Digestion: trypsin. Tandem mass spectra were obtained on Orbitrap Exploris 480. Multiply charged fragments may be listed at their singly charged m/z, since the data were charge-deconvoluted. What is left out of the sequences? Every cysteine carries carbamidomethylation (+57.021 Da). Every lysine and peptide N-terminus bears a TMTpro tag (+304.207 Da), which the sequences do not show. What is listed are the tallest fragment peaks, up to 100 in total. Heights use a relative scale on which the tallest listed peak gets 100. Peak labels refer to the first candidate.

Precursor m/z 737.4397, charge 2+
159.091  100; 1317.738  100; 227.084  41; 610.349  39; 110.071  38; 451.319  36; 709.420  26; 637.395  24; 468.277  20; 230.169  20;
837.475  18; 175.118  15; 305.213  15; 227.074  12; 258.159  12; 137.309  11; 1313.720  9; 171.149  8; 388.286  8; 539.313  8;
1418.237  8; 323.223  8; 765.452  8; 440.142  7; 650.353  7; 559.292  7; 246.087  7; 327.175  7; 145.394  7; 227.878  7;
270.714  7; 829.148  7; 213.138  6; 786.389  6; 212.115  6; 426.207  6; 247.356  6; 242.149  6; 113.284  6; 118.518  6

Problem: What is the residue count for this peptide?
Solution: A total of 7 residues.

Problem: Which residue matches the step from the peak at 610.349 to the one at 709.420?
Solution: The two peaks differ by 99.071; this matches valine (V), residue mass 99.068.

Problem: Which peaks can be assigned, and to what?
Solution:
159.091: W immonium
610.349: b3
451.319: y1
709.420: b4
637.395: y2
468.277: b1
837.475: b5
305.213: whole tag
539.313: b2
765.452: y3
242.149: int AAV

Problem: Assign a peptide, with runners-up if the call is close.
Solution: YAAVQWK 99%

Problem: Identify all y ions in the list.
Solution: y1, y2 and y3.

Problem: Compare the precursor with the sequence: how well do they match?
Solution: The error is +0.8 ppm relative to the theoretical m/z of 737.4391.

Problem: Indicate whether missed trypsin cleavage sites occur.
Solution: No missed sites.